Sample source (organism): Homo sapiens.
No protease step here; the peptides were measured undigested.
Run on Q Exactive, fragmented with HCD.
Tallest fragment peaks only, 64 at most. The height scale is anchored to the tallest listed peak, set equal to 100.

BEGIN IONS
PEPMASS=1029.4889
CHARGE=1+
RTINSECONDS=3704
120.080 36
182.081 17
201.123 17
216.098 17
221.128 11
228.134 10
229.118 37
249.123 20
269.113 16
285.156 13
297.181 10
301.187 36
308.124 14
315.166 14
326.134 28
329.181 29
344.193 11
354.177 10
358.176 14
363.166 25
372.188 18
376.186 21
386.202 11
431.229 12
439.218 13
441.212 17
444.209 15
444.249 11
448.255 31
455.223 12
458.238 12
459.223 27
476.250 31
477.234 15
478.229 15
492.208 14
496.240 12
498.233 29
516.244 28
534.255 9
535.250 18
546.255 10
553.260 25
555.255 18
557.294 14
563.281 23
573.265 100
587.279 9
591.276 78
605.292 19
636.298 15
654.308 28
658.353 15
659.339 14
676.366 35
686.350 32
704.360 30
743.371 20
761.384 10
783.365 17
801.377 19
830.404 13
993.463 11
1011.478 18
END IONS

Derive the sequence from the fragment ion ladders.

For precursor m/z 1029.4889 and charge 1+: neutral mass 1028.482 Da.

The y series is read from the C-terminus and starts from water plus a proton (19.018):
y1 182.081: +163.063 = Y
y2 269.113: +87.032 = S
y3 326.134: +57.021 = G
y4 439.218: +113.084 = L/I
y5 496.240: +57.022 = G
y6 553.260: +57.020 = G
y7 654.308: +101.048 = T
y8 801.377: +147.069 = F
Last y ion to MH+: 228.11 = a gap, perhaps D + L/I, or E + V, or M + P

The b ions, taken from the N-terminus, build up from a proton (1.007):
b2 229.118: +228.111 = a gap, perhaps D + L/I, or E + V, or M + P
b3 376.186: +147.068 = F
b4 477.234: +101.048 = T
b5 534.255: +57.021 = G
b6 591.276: +57.021 = G
b7 704.360: +113.084 = L/I
b8 761.384: +57.024 = G
The last b ion falls 250.09 short of MH+ minus water, which corresponds to a gap, perhaps C + F, or S + Y

Putting the steps together: [228.111]FTGGLGSY. This is not a full sequence. L is written for L/I.

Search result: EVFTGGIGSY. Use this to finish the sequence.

228.111: EV, 228.111 by calculation
The peptide's calculated mass is 1028.481 Da.

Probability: 99%
Fragment matches: 120.080 F immonium; 182.081 y1; 201.123 a2; 216.098 int. TGG; 221.128 int. FT-CO; 228.134 int. GGI; 229.118 b2; 249.123 int. FT; 269.113 y2; 285.156 int. GGIG; 308.124 y3-H2O; 315.166 int. GIGS; 326.134 y3; 329.181 int. TGGI; 363.166 int. FTGG; 376.186 b3; 439.218 y4; 477.234 b4; 478.229 y5-H2O; 496.240 y5; 516.244 b5-H2O; 534.255 b5; 535.250 y6-H2O; 553.260 y6; 563.281 a6; 573.265 b6-H2O; 591.276 b6; 636.298 y7-H2O; 654.308 y7; 676.366 a7; 686.350 b7-H2O; 704.360 b7; 743.371 b8-H2O; 761.384 b8; 783.365 y8-H2O; 801.377 y8; 830.404 b9-H2O; 1011.478 prec-H2O